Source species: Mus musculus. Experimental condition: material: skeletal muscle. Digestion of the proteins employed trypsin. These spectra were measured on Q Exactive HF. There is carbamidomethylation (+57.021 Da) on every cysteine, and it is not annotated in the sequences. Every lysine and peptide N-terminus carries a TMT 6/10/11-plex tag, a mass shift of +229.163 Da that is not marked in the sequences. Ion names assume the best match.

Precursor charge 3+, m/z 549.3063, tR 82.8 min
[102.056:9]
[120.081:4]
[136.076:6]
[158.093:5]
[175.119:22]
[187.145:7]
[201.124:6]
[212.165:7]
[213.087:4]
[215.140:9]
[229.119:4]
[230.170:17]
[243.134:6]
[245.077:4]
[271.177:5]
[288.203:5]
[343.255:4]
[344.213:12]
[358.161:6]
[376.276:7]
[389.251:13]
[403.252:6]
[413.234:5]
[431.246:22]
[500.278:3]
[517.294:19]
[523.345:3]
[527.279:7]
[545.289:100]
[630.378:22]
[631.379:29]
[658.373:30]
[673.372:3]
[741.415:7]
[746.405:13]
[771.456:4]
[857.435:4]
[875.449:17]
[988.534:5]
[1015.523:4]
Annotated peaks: 175.119 y1, 288.203 y2, 389.251 y3, 631.379 y5, 746.405 y6, 875.449 y7, 988.534 y8, 344.213 b1, 431.246 b2, 545.289 b3, 658.373 b4, 771.456 b5, 1015.523 b7, 158.093 y1-NH3, 271.177 y2-NH3, 857.435 y7-H2O, 413.234 b2-H2O, 527.279 b3-H2O, 403.252 a2, 517.294 a3, 630.378 a4, 187.145 int TL-CO, 201.124 int DL-CO, 215.140 int TL, 229.119 int DL, 243.134 int LE, 245.077 int ED, 358.161 int LED, 102.056 immonium E, 230.170 tag ion
Shortlist:
* NSNILEDLETLR, 0.99
Mods: only the fixed ones
Elemental formula: C67[13C]4H121N18[15N]O25
Calculated monoisotopic mass: 1644.8886 Da
Share of listed intensity explained: 90%
Observed mass: 1644.897 Da
Order not shown by the fragments: L8-E9